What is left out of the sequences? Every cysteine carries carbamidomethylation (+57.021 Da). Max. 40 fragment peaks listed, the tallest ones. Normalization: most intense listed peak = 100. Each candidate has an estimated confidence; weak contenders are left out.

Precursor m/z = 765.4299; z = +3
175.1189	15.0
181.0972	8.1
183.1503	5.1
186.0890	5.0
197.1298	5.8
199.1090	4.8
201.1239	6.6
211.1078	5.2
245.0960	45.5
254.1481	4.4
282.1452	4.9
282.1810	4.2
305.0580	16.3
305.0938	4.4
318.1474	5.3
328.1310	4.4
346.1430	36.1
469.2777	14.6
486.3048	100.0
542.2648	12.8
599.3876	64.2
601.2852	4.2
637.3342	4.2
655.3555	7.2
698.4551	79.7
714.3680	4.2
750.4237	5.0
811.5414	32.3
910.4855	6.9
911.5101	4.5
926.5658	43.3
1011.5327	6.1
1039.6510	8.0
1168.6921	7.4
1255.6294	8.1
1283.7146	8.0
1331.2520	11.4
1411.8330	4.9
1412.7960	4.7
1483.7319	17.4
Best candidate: (+42.01)-MATPTP(+15.99)LLKDELDIVIPTIR, low, 50%; or (+42.01)-MATP(+15.99)TPLLKDELDIVIPTIR, low, 50%
Same sequence; the site is what is uncertain.
Neutral mass: 2293.268 Da
Fragment ions, taking the likeliest candidate:
- y1, 175.1189
- internal TP-H2O, 181.0972
- internal TP, 199.1090
- b2, 245.0960
- a3, 318.1474
- b3-H2O, 328.1310
- b3, 346.1430
- y4-NH3, 469.2777
- y4, 486.3048
- y5, 599.3876
- y6, 698.4551
- y7, 811.5414
- y8, 926.5658
- y9, 1039.6510
- y10, 1168.6921
- b11, 1255.6294
- y11, 1283.7146
- b13, 1483.7319

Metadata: The digestion used trypsin. Note that the data were acquired on Q Exactive HF with HCD fragmentation.